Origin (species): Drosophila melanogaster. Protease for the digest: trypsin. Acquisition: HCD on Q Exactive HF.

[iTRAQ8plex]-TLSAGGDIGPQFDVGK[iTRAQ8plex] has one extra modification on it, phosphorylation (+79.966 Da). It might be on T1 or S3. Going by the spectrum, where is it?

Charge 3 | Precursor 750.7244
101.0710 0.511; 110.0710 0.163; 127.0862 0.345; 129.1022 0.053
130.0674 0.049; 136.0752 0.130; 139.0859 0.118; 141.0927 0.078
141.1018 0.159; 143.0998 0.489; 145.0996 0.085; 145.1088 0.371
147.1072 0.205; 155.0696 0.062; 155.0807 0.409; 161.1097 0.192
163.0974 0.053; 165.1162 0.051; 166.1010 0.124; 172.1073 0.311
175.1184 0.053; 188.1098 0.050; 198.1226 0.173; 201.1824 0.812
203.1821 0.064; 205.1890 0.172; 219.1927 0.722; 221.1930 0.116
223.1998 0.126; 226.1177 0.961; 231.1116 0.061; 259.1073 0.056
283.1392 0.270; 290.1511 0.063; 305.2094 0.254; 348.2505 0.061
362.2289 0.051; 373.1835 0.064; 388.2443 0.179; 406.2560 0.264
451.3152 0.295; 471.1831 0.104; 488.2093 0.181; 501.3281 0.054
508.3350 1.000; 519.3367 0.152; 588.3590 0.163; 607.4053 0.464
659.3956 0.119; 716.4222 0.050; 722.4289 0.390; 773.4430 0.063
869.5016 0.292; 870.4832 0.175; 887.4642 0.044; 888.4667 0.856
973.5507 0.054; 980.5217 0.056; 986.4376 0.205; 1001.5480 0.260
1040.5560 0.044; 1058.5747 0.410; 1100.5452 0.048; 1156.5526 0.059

The residue carrying it is S3: [iTRAQ8plex]-TLS[Phospho]AGGDIGPQFDVGK[iTRAQ8plex]. Evidence: b1 at 406.2560 and b2 at 519.3367. Fits S3. Does not fit T1.

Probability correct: 99%
Interpreted peaks:
m/z 508.34: y2
m/z 888.47: b7-H3PO4
m/z 101.07: imm. Q
m/z 607.41: y3
m/z 1058.57: b9-H3PO4
m/z 722.43: y4
m/z 451.32: y1
m/z 869.50: y5
m/z 283.14: GPQ internal
m/z 406.26: b1
m/z 1001.55: b8-H3PO4
m/z 305.21: intact tag
m/z 986.44: b7
m/z 488.21: PQFD internal
m/z 588.36: b3-H3PO4
m/z 519.34: b2
m/z 659.40: b4-H3PO4
m/z 373.18: PQF internal
m/z 773.44: b6-H3PO4
m/z 1156.55: b9
m/z 980.52: y6-NH3
m/z 501.33: b2-H2O
m/z 716.42: b5-H3PO4